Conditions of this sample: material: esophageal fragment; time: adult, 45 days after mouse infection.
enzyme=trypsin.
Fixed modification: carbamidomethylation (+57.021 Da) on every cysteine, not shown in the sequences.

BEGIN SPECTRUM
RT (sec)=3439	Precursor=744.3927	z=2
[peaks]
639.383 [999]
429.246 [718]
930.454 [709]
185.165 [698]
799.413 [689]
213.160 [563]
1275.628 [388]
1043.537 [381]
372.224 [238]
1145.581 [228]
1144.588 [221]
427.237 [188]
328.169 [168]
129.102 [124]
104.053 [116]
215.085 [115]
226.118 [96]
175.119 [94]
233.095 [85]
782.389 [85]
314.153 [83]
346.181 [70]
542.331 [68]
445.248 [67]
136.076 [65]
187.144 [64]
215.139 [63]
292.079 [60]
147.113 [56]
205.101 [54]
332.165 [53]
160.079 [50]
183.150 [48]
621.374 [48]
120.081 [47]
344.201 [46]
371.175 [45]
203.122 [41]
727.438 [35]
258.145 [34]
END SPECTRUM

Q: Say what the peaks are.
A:
- 104.053: immonium M
- 129.102: y1-H2O
- 147.113: y1
- 185.165: a2
- 187.144: internal TL-CO
- 205.101: internal MT-CO
- 213.160: b2
- 215.085: internal MT-H2O
- 215.139: internal TL
- 226.118: internal PQ
- 233.095: internal MT
- 258.145: y2-NH3
- 292.079: internal MC
- 314.153: internal VMT-H2O
- 328.169: internal MTL-H2O
- 332.165: internal VMT
- 344.201: b3
- 346.181: internal MTL
- 371.175: internal CPI
- 372.224: y3
- 427.237: b4-H2O
- 429.246: y4
- 445.248: b4
- 542.331: y5
- 639.383: y6
- 782.389: y7-NH3
- 799.413: y7
- 930.454: y8
- 1043.537: y9
- 1144.588: y10
- 1275.628: y11

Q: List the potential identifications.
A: IVMTLMCPIGPQK (prob. 99%)

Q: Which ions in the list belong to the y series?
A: y1, y3, y4, y5, y6, y7, y8, y9, y10 and y11.

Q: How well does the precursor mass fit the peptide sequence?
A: Taking 744.3928 as the calculated m/z, the error equals -0.1 ppm.